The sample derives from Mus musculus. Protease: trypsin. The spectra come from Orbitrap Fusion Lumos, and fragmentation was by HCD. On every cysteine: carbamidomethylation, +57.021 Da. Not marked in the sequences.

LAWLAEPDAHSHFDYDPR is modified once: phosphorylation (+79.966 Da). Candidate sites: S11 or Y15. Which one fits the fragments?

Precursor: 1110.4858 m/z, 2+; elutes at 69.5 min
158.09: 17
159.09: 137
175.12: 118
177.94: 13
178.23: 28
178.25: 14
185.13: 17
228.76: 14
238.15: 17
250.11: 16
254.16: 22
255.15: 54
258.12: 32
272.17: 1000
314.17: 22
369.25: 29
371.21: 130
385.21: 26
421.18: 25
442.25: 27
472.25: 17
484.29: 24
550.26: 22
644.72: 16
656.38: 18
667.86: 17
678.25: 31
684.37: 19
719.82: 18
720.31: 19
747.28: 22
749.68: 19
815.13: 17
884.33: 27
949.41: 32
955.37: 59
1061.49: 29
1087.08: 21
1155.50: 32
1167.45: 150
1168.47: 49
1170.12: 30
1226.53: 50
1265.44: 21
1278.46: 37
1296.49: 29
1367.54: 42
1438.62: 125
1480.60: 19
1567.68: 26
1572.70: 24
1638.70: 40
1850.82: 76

The position is S11, as in LAWLAEPDAHS[+79.9663]HFDYDPR. On the basis of y4 at 550.26 and y7 at 949.41, the site that fits is S11, not Y15.

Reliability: 99%
Marked peaks:
272.17: y2
159.09: imm. W
371.21: b3
1438.62: y12-H3PO4
175.12: y1
1850.82: b16-H3PO4
255.15: y2-NH3
1226.53: y10-H3PO4
1638.70: y14-H3PO4
949.41: y7
258.12: int. AW
1155.50: y9-H3PO4
1061.49: p-H3PO4 2+
442.25: int. AWLA
1567.68: y13-H3PO4
421.18: int. PDAH
484.29: b4
1572.70: b14-H3PO4
550.26: y4
254.16: y2-H2O
684.37: b6
656.38: a6
719.82: y12-H3PO4 2+
158.09: y1-NH3
185.13: b2